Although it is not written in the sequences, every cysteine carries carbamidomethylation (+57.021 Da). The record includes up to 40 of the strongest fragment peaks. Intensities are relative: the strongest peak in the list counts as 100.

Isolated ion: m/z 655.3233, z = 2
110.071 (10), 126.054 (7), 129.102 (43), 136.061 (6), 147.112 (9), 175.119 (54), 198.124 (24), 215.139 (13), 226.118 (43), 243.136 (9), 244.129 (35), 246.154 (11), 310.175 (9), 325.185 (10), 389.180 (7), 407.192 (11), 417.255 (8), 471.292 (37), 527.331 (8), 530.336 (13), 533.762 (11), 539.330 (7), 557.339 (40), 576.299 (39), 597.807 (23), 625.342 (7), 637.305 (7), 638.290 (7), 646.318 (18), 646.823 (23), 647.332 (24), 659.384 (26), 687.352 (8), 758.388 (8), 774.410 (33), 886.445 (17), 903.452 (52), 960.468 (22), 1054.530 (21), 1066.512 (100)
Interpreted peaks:
mz,ion
175.119,y1
417.255,y3
530.336,y4
659.384,y5
774.410,y6
903.452,y7
1066.512,y8
533.762,y8^2
597.807,y9^2
244.129,b2
407.192,b3
226.118,b2-H2O
389.180,b3-H2O
646.318,p-H2O^2
646.823,p-H2O^2 13C
Rank 1: N[Deamidated]KYEDEINKR
Confidence: firm
Modifications: deamidation on N1
Elemental formula: C55H88N16O21
Calculated mass: 1308.6310 Da
Precursor mass error: +0.8 ppm
Cleavages seen: 8 of 9
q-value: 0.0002
Measured neutral mass: 1308.632 Da
Residues whose order the peaks leave open: N8-K9

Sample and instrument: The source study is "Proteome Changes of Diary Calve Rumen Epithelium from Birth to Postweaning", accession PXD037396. Derived from Bos taurus. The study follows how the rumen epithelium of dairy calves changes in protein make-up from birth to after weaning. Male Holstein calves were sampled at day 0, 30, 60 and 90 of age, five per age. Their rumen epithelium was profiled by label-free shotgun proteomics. Recorded for this sample: strain: Holstein; material: rumen epithelium. Protein cleavage by trypsin. These are HCD spectra acquired on Q Exactive HF.